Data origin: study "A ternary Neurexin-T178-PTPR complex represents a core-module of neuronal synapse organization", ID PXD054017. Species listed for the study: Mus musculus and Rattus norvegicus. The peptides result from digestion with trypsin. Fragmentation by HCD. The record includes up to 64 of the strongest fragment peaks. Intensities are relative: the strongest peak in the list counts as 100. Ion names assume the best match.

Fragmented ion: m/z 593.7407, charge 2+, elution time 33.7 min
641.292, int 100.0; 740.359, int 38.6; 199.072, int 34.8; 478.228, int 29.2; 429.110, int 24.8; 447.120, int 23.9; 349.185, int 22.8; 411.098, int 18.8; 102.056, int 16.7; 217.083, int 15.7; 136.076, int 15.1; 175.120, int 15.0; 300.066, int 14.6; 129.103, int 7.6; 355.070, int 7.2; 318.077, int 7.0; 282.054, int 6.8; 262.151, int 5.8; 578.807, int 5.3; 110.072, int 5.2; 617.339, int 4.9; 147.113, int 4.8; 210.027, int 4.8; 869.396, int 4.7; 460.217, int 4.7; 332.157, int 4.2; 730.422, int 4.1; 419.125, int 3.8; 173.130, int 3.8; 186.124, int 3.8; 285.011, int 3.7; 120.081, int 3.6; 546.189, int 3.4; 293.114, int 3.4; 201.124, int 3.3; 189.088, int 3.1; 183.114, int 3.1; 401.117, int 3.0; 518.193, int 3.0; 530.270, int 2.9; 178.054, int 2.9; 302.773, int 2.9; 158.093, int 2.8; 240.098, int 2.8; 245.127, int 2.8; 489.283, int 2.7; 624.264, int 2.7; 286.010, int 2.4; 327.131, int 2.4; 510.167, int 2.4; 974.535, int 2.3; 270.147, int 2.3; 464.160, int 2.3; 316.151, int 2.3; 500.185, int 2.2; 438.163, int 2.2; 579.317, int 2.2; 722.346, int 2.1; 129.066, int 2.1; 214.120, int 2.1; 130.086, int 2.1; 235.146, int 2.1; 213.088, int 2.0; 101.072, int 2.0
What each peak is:
| m/z | ion |
|---|---|
| 175.12 | y1 +R |
| 262.15 | y2 +S |
| 349.19 | y3 +S |
| 478.23 | y4 +E |
| 641.29 | y5 +Y |
| 740.36 | y6 +V |
| 869.40 | y7 +E |
| 318.08 | b3 +C(pyrocam)SS |
| 447.12 | b4 +E |
| 546.19 | b5 +V |
| 158.09 | y1-17 |
| 245.13 | y2-17 |
| 332.16 | y3-17 |
| 460.22 | y4-18 |
| 624.26 | y5-17 |
| 722.35 | y6-18 |
| 300.07 | b3-18 |
| 429.11 | b4-18 |
| 419.13 | a4 |
| 518.19 | a5 |
| 189.09 | internal-SE-28 |
| 199.07 | internal-SE-18 |
| 217.08 | internal-SE |
| 293.11 | internal-YE |
| 316.15 | internal-SEV |
| 102.06 | immonium E |
| 136.08 | immonium Y |
Candidate sequences:
1. C(pyrocam)SSEVYESSR (70%)